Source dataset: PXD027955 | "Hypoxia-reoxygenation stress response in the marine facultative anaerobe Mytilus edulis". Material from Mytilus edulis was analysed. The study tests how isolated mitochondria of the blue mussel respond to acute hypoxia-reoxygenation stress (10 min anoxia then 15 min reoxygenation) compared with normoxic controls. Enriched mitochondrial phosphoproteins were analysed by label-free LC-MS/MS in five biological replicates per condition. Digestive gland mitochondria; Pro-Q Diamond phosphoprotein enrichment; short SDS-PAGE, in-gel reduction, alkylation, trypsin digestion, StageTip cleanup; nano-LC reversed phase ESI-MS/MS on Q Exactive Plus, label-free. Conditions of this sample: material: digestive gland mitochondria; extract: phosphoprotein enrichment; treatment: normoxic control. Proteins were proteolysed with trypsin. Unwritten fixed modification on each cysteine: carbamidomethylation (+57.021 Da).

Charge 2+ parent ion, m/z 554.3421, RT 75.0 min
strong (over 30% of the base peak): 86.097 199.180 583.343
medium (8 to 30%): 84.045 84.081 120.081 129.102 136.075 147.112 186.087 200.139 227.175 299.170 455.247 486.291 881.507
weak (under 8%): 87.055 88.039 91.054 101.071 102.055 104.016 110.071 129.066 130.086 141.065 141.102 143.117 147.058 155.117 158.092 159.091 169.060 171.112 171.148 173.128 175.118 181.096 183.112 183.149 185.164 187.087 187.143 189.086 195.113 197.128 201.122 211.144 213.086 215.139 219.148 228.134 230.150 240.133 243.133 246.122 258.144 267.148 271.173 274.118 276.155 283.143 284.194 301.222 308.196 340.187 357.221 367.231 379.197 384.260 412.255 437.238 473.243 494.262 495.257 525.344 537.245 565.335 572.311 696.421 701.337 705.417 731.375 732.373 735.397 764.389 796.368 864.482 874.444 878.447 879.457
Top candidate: LLGQIPPIEK
Confidence: 0.99
Alternatives: none found
PTMs: none | Chemical formula: C52H90N12O14 | Calculated mass: 1106.6699 Da | Mass error: -0.3 ppm | Bond coverage: 7 of 9 | Protein: Dynein axonemal light chain 1 (MEDL_41695, A0A8S3TEB5) | Location: 31-40 | Precursor neutral mass: 1106.670 Da
Peak annotations:
mz,ion
147.112,y1 +K
276.155,y2 +E
486.291,y4 +PI
583.343,y5 +P
696.421,y6 +I
881.507,y8 +GQ
227.175,b2 +LL
284.194,b3 +G
412.255,b4 +Q
129.102,y1-H2O
130.086,y1-NH3
258.144,y2-H2O
565.335,y5-H2O
864.482,y8-NH3
199.180,a2
384.260,a4
143.117,int. LG-CO
158.092,int. GQ-CO
171.112,int. LG
183.149,int. IP-CO
186.087,int. GQ
195.113,int. PP
211.144,int. IP
215.139,int. IE-CO
243.133,int. IE
299.170,int. LGQ
308.196,int. IPP
340.187,int. PIE
437.238,int. PPIE
84.045,E-H2O immonium
84.081,K-NH3 immonium
86.097,L/I immonium
101.071,Q immonium
102.055,E immonium